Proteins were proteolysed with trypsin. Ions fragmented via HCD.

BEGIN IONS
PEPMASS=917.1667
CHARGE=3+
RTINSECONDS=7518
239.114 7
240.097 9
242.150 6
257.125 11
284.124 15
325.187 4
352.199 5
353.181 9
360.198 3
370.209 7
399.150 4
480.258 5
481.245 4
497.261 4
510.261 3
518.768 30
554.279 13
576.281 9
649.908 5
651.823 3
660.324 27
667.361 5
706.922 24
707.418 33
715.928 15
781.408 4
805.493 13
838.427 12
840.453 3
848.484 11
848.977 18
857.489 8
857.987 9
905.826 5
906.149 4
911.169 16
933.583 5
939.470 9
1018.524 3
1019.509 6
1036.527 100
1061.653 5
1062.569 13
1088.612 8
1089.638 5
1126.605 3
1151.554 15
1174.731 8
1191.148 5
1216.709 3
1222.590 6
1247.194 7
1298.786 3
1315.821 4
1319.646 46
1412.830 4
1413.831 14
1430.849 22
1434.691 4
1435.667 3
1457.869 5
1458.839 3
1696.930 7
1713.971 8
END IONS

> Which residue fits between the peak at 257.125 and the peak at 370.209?
The peaks are 113.084 apart, matching leucine or isoleucine (L/I) with residue mass 113.084.

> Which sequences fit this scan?
QQLQKPRPIILDPADPTGNLGHNAR
Match confidence: 0.99

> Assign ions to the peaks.
1036.527  y(10)
1319.646  y(13)
707.418  b(12)-17(2+)
518.768  y(10)(2+)
660.324  y(13)(2+)
706.922  b(12)-18(2+)
1430.849  b(12)
848.977  b(15)-17(2+)
911.169  prec-18(3+)
1151.554  y(11)
715.928  b(12)(2+)
284.124  int DPA
1413.831  b(12)-17
554.279  y(5)
1062.569  y(20)(2+)
838.427  y(8)
848.484  b(15)-18(2+)
257.125  b(2)
857.987  b(15)(2+)+i
240.097  b(2)-17
353.181  b(3)-17
939.470  y(9)
576.281  y(11)(2+)
1713.971  b(15)
857.489  b(15)(2+)
239.114  b(2)-18
370.209  b(3)
1696.930  b(15)-17
1247.194  y(23)(2+)
1222.590  y(12)
242.150  int QL
1019.509  y(10)-17
667.361  y(6)
480.258  b(4)-18
352.199  b(3)-18
649.908  b(11)-17(2+)
481.245  b(4)-17
781.408  y(7)
399.150  int DPAD
497.261  y(4)
1315.821  b(11)
1412.830  b(12)-18
1126.605  y(21)(2+)
360.198  y(3)
1298.786  b(11)-17
1018.524  y(10)-18
510.261  y(10)-17(2+)

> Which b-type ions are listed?
b2, b3, b11, b12 and b15.

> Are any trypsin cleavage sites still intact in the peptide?
It has none.

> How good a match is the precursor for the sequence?
The mass error is 0.0 ppm, as the calculated m/z is 917.1667.

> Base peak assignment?
m/z 1036.527 corresponds to y(10), i.e. the last 10 residues (PTGNLGHNAR), charge 1+.